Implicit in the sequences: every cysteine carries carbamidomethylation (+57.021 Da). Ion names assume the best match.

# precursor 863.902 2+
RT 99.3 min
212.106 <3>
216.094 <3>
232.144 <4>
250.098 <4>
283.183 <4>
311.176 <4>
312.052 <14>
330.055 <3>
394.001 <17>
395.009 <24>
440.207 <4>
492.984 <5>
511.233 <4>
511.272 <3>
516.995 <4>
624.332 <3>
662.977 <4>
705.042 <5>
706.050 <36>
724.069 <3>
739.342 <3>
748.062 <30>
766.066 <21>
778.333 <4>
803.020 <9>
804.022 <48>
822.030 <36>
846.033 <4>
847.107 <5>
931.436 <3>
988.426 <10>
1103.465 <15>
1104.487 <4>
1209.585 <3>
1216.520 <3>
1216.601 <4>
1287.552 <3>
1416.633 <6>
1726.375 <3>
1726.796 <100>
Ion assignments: {"y2 +GR": 232.144, "y10": 931.436, "y11 +G": 988.426, "y12 +D": 1103.465, "y15 +EAI": 1416.633, "b3 +PGG": 212.106, "b4 +V": 311.176, "b5 +E": 440.207, "b7 +AI": 624.332, "prec": 1726.796}
Best match: PGGVEAIDGGEQAGGAEGR (prob. 80%)
Precursor neutral mass: 1725.789 Da

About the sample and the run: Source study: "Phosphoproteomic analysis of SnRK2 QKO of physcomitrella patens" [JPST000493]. Sample conditions: organism: Physcomitrella patens. Peptides were produced with trypsin as the protease. Instrument of acquisition: TripleTOF 5600.